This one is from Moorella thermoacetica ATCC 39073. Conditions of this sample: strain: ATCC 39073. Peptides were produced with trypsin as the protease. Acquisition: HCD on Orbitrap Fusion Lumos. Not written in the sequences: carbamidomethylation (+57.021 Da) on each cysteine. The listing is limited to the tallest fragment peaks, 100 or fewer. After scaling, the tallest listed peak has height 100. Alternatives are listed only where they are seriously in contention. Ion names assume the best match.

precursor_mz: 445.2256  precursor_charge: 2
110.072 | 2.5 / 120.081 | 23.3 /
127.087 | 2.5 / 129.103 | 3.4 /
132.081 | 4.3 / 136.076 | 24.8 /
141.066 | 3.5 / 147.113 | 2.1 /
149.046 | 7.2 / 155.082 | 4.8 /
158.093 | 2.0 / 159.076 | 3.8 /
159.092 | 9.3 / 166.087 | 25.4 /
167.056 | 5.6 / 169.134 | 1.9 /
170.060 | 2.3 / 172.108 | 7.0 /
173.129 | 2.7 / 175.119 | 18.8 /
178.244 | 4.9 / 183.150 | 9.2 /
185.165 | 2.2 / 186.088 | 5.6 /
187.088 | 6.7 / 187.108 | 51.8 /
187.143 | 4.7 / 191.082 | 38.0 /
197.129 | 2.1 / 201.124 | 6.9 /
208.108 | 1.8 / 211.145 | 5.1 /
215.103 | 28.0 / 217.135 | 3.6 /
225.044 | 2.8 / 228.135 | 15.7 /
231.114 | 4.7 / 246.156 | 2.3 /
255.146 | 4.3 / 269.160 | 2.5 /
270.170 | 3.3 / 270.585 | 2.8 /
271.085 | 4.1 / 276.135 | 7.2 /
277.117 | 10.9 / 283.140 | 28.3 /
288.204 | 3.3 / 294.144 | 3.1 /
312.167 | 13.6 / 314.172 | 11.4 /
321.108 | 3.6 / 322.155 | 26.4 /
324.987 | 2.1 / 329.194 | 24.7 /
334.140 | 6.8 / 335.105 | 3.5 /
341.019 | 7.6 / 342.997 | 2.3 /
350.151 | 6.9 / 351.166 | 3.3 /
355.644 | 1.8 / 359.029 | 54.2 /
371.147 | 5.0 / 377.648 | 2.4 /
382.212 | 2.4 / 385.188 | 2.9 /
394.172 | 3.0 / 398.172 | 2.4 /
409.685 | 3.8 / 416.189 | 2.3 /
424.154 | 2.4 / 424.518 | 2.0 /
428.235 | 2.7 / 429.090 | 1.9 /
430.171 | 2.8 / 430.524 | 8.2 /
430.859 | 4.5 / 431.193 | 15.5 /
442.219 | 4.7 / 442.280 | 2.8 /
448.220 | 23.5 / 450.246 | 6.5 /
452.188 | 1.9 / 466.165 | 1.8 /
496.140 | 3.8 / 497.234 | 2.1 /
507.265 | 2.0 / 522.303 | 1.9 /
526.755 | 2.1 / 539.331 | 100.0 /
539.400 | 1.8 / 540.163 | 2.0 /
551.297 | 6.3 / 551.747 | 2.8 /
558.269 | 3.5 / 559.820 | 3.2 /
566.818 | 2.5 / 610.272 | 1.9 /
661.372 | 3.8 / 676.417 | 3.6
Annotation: 166.087 [y1 +F], 294.144 [y2 +Q], 351.166 [y3 +G], 448.220 [y4 +P], 215.103 [b2 +DV], 314.172 [b3 +V], 276.135 [y2-H2O], 277.117 [y2-NH3], 334.140 [y3-NH3], 431.193 [y4-NH3], 187.108 [a2], 283.140 [QPG internal], 382.212 [VQPG internal], 120.081 [imm. F]
What it could be: {"DVVQPGQF": "confident, 99%"}
PTMs: none
Chemical formula: C40H60N10O13
Error: +2.8 ppm
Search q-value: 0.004
Neutral mass: 888.437 Da
Cleavage: one end was not made by the enzyme